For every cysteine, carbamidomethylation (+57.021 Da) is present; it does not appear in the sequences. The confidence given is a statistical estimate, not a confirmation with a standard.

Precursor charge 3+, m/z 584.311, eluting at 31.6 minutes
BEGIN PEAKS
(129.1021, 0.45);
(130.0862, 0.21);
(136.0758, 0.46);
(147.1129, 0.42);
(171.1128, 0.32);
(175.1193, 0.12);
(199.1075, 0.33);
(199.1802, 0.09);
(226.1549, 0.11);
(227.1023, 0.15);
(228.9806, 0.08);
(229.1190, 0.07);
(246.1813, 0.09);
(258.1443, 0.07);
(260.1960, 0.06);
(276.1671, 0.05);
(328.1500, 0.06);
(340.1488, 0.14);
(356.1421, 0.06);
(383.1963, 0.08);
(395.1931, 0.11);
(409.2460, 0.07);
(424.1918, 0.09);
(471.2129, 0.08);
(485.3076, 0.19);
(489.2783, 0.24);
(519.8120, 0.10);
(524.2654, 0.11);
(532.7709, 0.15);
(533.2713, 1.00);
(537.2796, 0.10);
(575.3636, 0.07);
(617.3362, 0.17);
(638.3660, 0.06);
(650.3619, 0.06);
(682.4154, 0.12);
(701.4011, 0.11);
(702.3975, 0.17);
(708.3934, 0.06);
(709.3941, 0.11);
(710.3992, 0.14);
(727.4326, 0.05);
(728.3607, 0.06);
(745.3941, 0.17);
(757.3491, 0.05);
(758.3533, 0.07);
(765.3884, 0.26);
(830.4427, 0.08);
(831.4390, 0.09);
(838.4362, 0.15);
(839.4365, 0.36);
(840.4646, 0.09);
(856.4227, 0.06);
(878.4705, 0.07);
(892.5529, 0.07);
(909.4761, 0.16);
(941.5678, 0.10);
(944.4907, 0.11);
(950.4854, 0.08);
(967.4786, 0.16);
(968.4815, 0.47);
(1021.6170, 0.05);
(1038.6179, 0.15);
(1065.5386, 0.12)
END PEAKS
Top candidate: TGHQILDIQQQGGVTR
P(correct): 0.99
Not ruled out: none close
Modified residues: none
Chemical formula: C73H123N25O25
Share of listed intensity explained: 16%
Cleavages seen: 10 of 15
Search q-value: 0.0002
Precursor neutral mass: 1749.911 Da
Labelled peaks: 175.1193 is y(1)+, 276.1671 is y(2)+, 489.2783 is y(5)+, 617.3362 is y(6)+, 745.3941 is y(7)+, 424.1918 is b(4)+, 537.2796 is b(5)+, 650.3619 is b(6)+, 765.3884 is b(7)+, 383.1963 is b(7)++, 878.4705 is b(8)+, 728.3607 is y(7)-NH3+, 856.4227 is y(8)-NH3+

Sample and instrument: Experimental condition: organism: Metallosphaera javensis; material: whole cells; treatment: none (host monoculture). Enzyme: trypsin. How were the spectra acquired? On Orbitrap Exploris 480, using HCD.